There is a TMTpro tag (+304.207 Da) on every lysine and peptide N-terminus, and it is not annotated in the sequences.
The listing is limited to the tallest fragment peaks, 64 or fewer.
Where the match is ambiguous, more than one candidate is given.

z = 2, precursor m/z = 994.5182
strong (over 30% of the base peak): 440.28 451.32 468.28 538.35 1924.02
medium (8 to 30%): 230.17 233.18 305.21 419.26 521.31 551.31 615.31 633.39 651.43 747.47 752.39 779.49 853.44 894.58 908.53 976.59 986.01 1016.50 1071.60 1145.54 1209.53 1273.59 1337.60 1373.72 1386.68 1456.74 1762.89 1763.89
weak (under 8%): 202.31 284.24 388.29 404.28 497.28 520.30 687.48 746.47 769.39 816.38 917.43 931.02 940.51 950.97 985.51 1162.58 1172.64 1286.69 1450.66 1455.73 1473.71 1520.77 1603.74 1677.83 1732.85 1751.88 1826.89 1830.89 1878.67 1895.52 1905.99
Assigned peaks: y1 +K (451.32), y2 +S (538.35), y3 +L (651.43), y4 +Q (779.49), y5 +E (908.53), y6 +Y (1071.60), y7 +T (1172.64), y8 +N (1286.69), y9 +S (1373.72), b1 +Y (468.28), b2 +M[Oxidation] (615.31), b4 +SN (816.38), b5 +T (917.43), b7 +YE (1209.53), b8 +Q (1337.60), b2-CH4SO (551.31), b4-CH4SO (752.39), b5-CH4SO (853.44), b6-CH4SO (1016.50), b7-CH4SO (1145.54), b8-CH4SO (1273.59), b9-CH4SO (1386.68), b10-CH4SO (1473.71), a1 (440.28), precursor-H2O 2+ (985.51), precursor-NH3 2+ (986.01), intact tag (305.21)
Likeliest peptide: YM[Oxidation]SNTYEQLSK - 99%
Formula: C75[13C]14H140N16[15N]4O28S
Calculated mass: 1987.0218 Da
Precursor mass error: +0.0 ppm
Bond coverage: 10 of 10
Protein match: Ubiquitin carboxyl-terminal hydrolase 4 (Usp4, P35123)
Position in protein: 187-197
Species: Mus musculus
Measured neutral mass: 1987.022 Da

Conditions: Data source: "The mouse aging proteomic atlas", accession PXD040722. The sample was sourced from Mus musculus. Recorded for this sample: strain: C57BL/6J; genotype: wild type; mixed in run: ages 6, 15, 24 and 30 months. Digest: trypsin. MS/MS acquired on Orbitrap Fusion Lumos.